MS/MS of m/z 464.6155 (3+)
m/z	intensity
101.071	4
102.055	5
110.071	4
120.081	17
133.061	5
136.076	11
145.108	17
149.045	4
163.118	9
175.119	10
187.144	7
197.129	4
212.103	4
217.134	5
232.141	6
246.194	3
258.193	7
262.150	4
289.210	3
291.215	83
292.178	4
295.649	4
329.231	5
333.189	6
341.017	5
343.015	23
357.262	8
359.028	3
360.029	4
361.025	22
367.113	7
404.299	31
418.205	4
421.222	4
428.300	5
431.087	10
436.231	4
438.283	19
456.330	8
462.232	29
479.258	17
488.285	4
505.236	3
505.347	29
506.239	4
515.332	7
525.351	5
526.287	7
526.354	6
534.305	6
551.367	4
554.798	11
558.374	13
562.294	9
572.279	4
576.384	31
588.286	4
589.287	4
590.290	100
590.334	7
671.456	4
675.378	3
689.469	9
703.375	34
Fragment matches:
y1 +K(+144.10)	291.215
y2 +L	404.299
y3 +T	505.347
y4 +A	576.384
y5 +L	689.469
b1 +(+144.10)-S	232.141
b2 +T	333.189
b3 +E	462.232
b4 +Q	590.290
b5 +I	703.375
y4-H2O	558.374
y5-H2O	671.456
b4-H2O	572.279
a4	562.294
a5	675.378
immonium Q	101.071
immonium E	102.055
tag ion	145.108
Proposed peptides: {"(+144.10)-STEQILATLK(+144.10)": 0.99}
Mods: an iTRAQ 4-plex tag on the N-terminus and an iTRAQ 4-plex tag on K10
Formula: C56[13C]6H110N14[15N]2O19
Monoisotopic mass: 1390.8275 Da
Error: -2.0 ppm
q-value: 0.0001
Taxon: Mus musculus
Neutral mass: 1390.825 Da

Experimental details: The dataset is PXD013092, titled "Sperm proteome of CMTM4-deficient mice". Material from Mus musculus was analysed. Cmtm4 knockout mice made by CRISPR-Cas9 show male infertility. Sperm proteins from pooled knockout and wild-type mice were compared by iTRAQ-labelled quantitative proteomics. The sample: material: sperm; itraq mix: Cmtm4 knockout and wild type. The proteins had been digested by trypsin. Measured on Q Exactive.